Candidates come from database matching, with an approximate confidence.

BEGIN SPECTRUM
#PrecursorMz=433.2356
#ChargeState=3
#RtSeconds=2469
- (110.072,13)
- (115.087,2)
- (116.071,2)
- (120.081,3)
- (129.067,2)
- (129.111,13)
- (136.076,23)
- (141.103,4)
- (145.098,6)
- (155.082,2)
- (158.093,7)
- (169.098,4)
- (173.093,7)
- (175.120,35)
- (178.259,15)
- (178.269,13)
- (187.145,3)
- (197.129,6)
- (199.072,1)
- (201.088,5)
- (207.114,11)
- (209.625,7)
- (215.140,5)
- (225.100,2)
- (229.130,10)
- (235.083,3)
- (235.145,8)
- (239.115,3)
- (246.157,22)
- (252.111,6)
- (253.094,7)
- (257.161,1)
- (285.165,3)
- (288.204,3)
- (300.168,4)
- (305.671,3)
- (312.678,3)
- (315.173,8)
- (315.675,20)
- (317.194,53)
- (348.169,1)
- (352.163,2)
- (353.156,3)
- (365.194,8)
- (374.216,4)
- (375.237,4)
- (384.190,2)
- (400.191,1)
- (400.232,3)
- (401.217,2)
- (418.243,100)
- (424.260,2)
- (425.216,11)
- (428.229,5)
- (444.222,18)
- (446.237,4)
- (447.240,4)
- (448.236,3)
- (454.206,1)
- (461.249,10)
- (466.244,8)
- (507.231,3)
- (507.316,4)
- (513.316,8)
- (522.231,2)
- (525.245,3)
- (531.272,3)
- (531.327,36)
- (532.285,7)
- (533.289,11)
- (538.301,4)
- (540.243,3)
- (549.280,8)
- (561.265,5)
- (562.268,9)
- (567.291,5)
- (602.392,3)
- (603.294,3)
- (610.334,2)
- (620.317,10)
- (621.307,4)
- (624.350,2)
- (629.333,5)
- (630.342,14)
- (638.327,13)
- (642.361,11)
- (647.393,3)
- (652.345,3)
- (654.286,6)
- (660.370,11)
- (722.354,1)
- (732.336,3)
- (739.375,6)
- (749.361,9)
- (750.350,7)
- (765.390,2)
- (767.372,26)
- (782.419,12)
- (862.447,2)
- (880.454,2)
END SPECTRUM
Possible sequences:
- LNHTTAELTAAR, secure, 99%
Modifications: none; Chemical formula: C54H92N18O19; Bond coverage: 9 of 11; From protein: Transcriptional regulator protein (RHE_PE00034, Q2K028); Residues: 135-146; Precursor neutral mass: 1296.685 Da
Fragment matches: y1 = 175.120, y2 = 246.157, y3 = 317.194, y4 = 418.243, y4++ = 209.625, y5 = 531.327, y6 = 660.370, b3 = 365.194, b4 = 466.244, b5 = 567.291, b6 = 638.327, b7 = 767.372, b7++ = 384.190, b8 = 880.454, y1-NH3 = 158.093, y2-NH3 = 229.130, y3-NH3 = 300.168, y4-H2O = 400.232, y4-NH3 = 401.217, y5-H2O = 513.316, y5-H2O++ = 257.161, y6-H2O = 642.361, b3-NH3 = 348.169, b4-H2O = 448.236, b5-H2O = 549.280, b6-H2O = 620.317, b6-NH3 = 621.307, b7-H2O = 749.361, b7-NH3 = 750.350, b8-H2O = 862.447, a6 = 610.334, a7 = 739.375, int(TA-CO) = 145.098, int(TA-H2O) = 155.082, int(TA) = 173.093, int(LT-CO) = 187.145, int(LT-H2O) = 197.129, int(AE) = 201.088, int(LT) = 215.140, int(HT) = 239.115, int(NH) = 252.111, int(NHT) = 353.156, int(NHTT) = 454.206, imm H = 110.072

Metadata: The sample originates from Rhizobium etli CFN 42. Comparative proteomics of Rhizobium etli CFN42 grown free-living for 6 h in ammonium-succinate minimal medium versus bacteroids isolated from Phaseolus vulgaris nodules at 18 days post-inoculation. Protein profiles were used to identify condition-specific isoenzymes and to infer transcriptional regulatory networks for each state. The sample: strain: CFN42; material: bacteroids from root nodules; setting: symbiosis with Phaseolus vulgaris; time: 18 days post-inoculation. enzyme=trypsin. Mass spectrometer LTQ, fragmentation HCD.